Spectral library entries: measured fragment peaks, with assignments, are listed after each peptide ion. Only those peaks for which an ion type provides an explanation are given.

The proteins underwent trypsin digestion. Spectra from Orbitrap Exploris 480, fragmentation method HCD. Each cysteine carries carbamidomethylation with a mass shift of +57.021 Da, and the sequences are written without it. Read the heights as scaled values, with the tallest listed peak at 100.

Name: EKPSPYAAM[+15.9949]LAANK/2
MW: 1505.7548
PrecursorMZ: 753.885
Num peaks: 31
129.102 100 y1-H2O
130.086 9 y1-NH3
136.076 65 immonium Y
147.113 28 y1
240.134 54 b2-H2O
244.131 6 y2-NH3
258.145 31 b2
261.155 13 y2
332.193 5 y3
424.215 5 b4-H2O
442.229 5 b4
501.275 9 y10-CH4SO^2
533.273 46 y10^2
576.790 6 y11^2
593.314 7 y12-CH4SO^2
625.317 21 y12^2
663.342 5 y6
670.384 4 y7-CH4SO
689.368 6 y13^2
734.385 10 y7
741.428 6 y8-CH4SO
744.883 8 precursor-H2O^2
745.372 5 precursor-NH3^2
805.420 16 y8
968.487 8 y9
1001.540 18 y10-CH4SO
1065.540 32 y10
1088.571 5 y11-CH4SO
1152.569 9 y11
1185.625 23 y12-CH4SO
1249.625 35 y12
Confidence: firm, 99%

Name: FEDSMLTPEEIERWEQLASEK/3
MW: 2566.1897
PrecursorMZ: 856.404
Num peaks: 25
120.081 100 immonium F
129.102 13 y1-H2O
130.086 6 y1-NH3
147.113 15 y1
215.139 6 internal LT
219.080 6 internal SM
249.123 47 a2
258.144 6 y2-H2O
276.156 6 y2
277.119 30 b2
316.096 9 internal DSM-H2O
334.107 7 internal DSM
363.187 16 y3
392.146 15 b3
434.223 12 y4
447.189 5 internal DSML
479.174 6 b4
872.431 62 y14^2
922.957 46 y15^2
970.495 5 y16-H2O^2
979.497 32 y16^2
1045.020 14 y17^2
1146.054 24 y19^2
1210.569 7 y20^2
1743.857 18 y14
Confidence: firm, 99%

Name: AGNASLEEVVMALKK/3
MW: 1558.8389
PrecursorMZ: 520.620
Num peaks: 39
129.066 55 b2
129.102 100 y1-H2O
130.086 15 y1-NH3
147.113 43 y1
158.092 26 internal NA-CO
172.071 33 internal GN
173.129 59 internal SL-CO
183.114 10 internal SL-H2O
186.087 26 internal NA
201.124 34 internal SL
203.085 11 internal MA
215.139 22 internal LE-CO
242.187 21 internal LK
243.109 61 b3
243.135 21 internal LE
259.093 16 internal EE
275.207 38 y2
286.151 12 a4
302.154 17 internal VMA
314.146 17 b4
372.178 12 internal LEE
388.293 22 y3
459.208 11 internal SLEE
459.332 42 y4
514.794 15 y9-H2O^2
523.801 19 y9^2
580.339 15 y10^2
590.369 99 y5
623.861 24 y11^2
626.278 10 b7-NH3
659.387 10 y12^2
689.438 88 y6
772.358 16 b8
788.506 54 y7
917.546 62 y8
1028.583 14 y9-H2O
1046.593 94 y9
1159.680 21 y10
1246.694 22 y11
Confidence: firm, 99%